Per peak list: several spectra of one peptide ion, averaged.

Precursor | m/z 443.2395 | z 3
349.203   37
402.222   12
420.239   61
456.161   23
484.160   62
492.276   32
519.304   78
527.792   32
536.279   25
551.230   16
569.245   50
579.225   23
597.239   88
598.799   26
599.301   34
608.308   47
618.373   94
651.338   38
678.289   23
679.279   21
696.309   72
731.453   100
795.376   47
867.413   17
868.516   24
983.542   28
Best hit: IC(cam)AN(deam)HLVVATTK
How sure: 99%
Could also be: nothing close
Residues whose order the peaks leave open: I1-C2, T10-K12
Identified fragments: 349.203 (y3), 420.239 (y4), 519.304 (y5), 618.373 (y6), 731.453 (y7), 868.516 (y8), 983.542 (y9), 492.276 (y9^2), 527.792 (y10^2), 597.239 (b5), 402.222 (y4-H2O), 598.799 (y11-H2O^2), 599.301 (y11-NH3^2), 579.225 (b5-H2O), 569.245 (a5), 484.160 (int C(cam)AN(deam)H)

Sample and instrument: Sample source (organism): Zea mays. For these spectra the fragmentation method was CID.